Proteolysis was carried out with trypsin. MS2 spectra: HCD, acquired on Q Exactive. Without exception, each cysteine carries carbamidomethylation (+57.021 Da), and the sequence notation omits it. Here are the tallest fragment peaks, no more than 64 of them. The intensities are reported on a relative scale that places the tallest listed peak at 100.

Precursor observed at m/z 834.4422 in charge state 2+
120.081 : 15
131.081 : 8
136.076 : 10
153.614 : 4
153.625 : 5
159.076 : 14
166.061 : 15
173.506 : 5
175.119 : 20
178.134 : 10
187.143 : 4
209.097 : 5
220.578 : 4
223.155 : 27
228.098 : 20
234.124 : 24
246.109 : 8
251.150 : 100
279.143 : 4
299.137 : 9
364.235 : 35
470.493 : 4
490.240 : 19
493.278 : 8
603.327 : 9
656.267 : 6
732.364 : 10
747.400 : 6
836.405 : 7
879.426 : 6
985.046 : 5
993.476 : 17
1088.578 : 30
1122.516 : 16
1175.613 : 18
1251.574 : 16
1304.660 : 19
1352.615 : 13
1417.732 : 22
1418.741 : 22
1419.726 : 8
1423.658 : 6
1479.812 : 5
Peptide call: no reliable match